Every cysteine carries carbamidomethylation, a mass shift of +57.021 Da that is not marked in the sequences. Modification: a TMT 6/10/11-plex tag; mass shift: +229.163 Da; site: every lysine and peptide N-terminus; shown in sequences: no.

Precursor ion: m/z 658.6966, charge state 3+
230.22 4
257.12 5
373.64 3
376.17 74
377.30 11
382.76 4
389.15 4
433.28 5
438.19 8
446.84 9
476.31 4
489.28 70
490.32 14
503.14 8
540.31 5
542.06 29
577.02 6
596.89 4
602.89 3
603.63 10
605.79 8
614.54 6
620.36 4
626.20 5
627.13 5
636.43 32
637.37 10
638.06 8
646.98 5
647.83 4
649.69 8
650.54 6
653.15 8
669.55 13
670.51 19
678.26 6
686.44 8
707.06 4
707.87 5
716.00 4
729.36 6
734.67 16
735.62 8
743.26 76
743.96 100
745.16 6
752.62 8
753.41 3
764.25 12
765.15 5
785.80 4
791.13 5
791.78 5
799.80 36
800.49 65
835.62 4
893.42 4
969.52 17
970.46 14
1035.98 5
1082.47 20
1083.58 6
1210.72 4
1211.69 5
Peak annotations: y1 +K (376.17), y2 +L (489.28), y3 +F (636.43), y4²⁺ +Q (382.76), y5²⁺ +Q (446.84), y7²⁺ +FL (577.02), y8²⁺ +S (620.36), b4 (678.26), b7 +GSF (969.52), b8 +L (1082.47), b8²⁺ (542.06), b9 +Q (1210.72), b9²⁺ (605.79), b10²⁺ +Q (669.55), b11²⁺ +F (743.26), b11-H2O²⁺ (734.67), y11²⁺ or y4 (764.25), b12²⁺ or y12²⁺ (799.80), y2 13C (490.32), y3 13C (637.37), b8 13C (1083.58)
Suggested sequence: FAN[+0.9840]DGSFLQQFLK
Confidence: 85%
Other possibilities: none
Modifications: deamidation on N3 | Source protein: SURP and G-patch domain-containing protein 1 (SUGP1, Q8IWZ8) | Protein positions: 83-95 | Protein's organism: Homo sapiens | Measured neutral mass: 1973.068 Da

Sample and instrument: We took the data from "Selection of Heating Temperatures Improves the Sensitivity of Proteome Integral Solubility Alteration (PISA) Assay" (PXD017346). Derived from Homo sapiens. The sample: material: cell line lysate. Digestion was done with trypsin. Recorded with CID fragmentation (instrument: Orbitrap Fusion). Expect fragment mass errors of up to 0.5 m/z.